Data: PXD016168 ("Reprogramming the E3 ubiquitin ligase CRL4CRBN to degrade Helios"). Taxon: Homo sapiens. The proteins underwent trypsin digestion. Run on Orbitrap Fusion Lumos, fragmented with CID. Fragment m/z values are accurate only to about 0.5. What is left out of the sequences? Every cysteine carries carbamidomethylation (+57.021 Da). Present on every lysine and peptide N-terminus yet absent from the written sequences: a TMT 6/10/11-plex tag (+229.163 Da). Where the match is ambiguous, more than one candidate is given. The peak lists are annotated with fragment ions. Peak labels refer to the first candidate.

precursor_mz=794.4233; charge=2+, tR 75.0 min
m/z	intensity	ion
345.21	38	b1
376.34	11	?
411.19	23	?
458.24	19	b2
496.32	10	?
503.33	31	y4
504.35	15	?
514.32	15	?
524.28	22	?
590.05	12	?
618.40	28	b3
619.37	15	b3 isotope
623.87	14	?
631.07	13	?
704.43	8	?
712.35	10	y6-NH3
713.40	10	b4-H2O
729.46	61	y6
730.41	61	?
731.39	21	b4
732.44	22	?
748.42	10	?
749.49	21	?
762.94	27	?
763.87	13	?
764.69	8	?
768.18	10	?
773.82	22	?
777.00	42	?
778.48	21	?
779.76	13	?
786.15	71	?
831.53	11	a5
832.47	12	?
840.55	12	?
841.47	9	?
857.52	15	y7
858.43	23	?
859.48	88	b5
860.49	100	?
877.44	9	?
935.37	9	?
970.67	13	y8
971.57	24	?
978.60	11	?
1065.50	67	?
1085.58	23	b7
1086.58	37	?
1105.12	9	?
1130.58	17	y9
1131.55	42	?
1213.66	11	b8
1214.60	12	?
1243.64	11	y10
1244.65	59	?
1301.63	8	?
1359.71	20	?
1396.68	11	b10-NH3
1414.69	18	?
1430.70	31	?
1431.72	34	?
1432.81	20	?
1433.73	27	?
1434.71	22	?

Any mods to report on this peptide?
No reportable modification.

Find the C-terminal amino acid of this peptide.
Arginine, R.

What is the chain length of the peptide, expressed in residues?
It has 11 residues.

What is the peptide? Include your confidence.
DLCLQPEQSLR - 99%

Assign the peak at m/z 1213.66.
m/z 1213.66 is b8: the first 8 residues (DLCLQPEQ), charge 1+.

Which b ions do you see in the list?
b1, b2, b3, b4, b5, b7 and b8.